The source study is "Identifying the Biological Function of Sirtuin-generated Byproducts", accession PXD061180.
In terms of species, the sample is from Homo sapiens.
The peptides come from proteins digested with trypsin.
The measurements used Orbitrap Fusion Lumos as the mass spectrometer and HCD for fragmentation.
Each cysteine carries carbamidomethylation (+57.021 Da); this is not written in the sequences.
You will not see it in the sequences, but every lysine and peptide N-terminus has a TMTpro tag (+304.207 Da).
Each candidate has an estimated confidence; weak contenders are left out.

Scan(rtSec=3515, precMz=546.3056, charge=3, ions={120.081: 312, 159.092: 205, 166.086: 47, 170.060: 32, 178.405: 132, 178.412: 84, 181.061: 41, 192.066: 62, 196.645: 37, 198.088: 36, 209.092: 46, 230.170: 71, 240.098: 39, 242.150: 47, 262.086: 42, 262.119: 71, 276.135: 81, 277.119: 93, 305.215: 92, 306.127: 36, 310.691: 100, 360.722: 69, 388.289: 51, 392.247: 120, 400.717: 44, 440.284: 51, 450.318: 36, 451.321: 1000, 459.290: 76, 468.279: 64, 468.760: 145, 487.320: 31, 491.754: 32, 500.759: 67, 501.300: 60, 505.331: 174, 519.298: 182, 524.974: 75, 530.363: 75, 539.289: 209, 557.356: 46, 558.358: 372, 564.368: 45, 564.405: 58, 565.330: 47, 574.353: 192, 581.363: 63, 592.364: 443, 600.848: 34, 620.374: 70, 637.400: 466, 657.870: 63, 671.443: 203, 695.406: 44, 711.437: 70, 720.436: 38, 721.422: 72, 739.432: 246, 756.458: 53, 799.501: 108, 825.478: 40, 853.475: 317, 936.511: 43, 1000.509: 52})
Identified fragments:
ion	m/z
y1 +K	451.321
y2 +W	637.400
b1 +S	392.247
b2 +L	505.331
b3 +S	592.364
b4 +F	739.432
b5 +N	853.475
b6 +M(ox)	1000.509
y2-NH3	620.374
y2-NH3^2	310.691
y3-CH4SO	720.436
b2-H2O	487.320
b3-H2O	574.353
b4-H2O	721.422
b6-CH4SO	936.511
a3	564.368
a4	711.437
a5	825.478
precursor-CH4SO^3	524.974
internal-NM(ox)	262.086
internal-FN	262.119
immonium F	120.081
immonium W	159.092
tag ion	305.215
Candidate sequences:
  SLSFNM(ox)WK | near certain, 99%
PTMs: oxidation on M6
Theoretical neutral mass: 1635.8940 Da
Error: +0.6 ppm
Bond coverage: 7 of 7
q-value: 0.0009
Source protein: Scavenger receptor class B member 1 (SCARB1, Q8WTV0)
Neutral mass: 1635.895 Da
Termini: one end was not made by the enzyme